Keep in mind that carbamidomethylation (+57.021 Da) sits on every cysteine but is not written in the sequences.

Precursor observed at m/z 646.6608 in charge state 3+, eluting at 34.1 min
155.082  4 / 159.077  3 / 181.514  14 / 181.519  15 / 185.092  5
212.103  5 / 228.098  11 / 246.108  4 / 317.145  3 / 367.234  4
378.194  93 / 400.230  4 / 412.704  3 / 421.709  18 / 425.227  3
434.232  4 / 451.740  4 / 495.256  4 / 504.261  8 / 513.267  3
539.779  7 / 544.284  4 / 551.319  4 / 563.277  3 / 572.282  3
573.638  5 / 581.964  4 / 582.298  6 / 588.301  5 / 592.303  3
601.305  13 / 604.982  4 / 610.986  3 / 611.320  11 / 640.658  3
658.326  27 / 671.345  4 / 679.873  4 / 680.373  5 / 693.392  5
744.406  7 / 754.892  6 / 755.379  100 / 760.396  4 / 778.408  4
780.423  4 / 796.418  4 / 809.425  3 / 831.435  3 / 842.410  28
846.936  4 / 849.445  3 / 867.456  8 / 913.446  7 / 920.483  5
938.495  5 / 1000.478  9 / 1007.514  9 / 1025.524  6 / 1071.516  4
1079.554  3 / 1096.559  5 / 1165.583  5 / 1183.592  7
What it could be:
#1 ASSPSPVGLAASASPGGGSAGPR	99%
Molecular formula: C80H132N26O30
Error: +0.2 ppm
Matched intensity: 74%
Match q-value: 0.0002
Order not shown by the fragments: A1-S2, P4-S5, P6-L9, G18-S19, A20-R23
Peak assignments:
155.082  4 "int(PG)" / 159.077  3 "b2" / 181.514  14 "?" / 181.519  15 "?" / 185.092  5 "int(SP)"
212.103  5 "int(PGG)" / 228.098  11 "b3-18" / 246.108  4 "b3" / 317.145  3 "int(ASAS)" / 367.234  4 "int(PVGL)"
378.194  93 "y9(2+)" / 400.230  4 "y4" / 412.704  3 "y10-18(2+)" / 421.709  18 "y10(2+)" / 425.227  3 "?"
434.232  4 "?" / 451.740  4 "?" / 495.256  4 "?" / 504.261  8 "?" / 513.267  3 "?"
539.779  7 "?" / 544.284  4 "y6" / 551.319  4 "int(PSPVGL)" / 563.277  3 "?" / 572.282  3 "?"
573.638  5 "?" / 581.964  4 "?" / 582.298  6 "?" / 588.301  5 "?" / 592.303  3 "?"
601.305  13 "y7" / 604.982  4 "?" / 610.986  3 "?" / 611.320  11 "?" / 640.658  3 "precursor-18(3+)"
658.326  27 "y8" / 671.345  4 "?" / 679.873  4 "?" / 680.373  5 "?" / 693.392  5 "?"
744.406  7 "?" / 754.892  6 "y18(2+)" / 755.379  100 "y9" / 760.396  4 "?" / 778.408  4 "b9-18"
780.423  4 "?" / 796.418  4 "b9" / 809.425  3 "?" / 831.435  3 "?" / 842.410  28 "y10"
846.936  4 "y20(2+)" / 849.445  3 "b10-18" / 867.456  8 "b10" / 913.446  7 "y11" / 920.483  5 "b11-18"
938.495  5 "b11" / 1000.478  9 "y12" / 1007.514  9 "b12-18" / 1025.524  6 "b12" / 1071.516  4 "y13"
1079.554  3 "?" / 1096.559  5 "b13" / 1165.583  5 "b14-18" / 1183.592  7 "b14"

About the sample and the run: organism=Chlamydomonas reinhardtii. The sample: strain: CC-4422 (dhc1b-3, mt+); genotype: dhc1b-3 temperature-sensitive dynein-2 heavy chain mutant; material: cilia; treatment: 34 °C for 10 hours, in situ DSSO cross-linking; medium: Tris-acetate-phosphate (TAP); extract: DSSO cross-linked peptides, size exclusion chromatography fraction; fraction: SEC C4. Proteolytic enzyme: trypsin. Tandem mass spectra were obtained on Orbitrap Eclipse.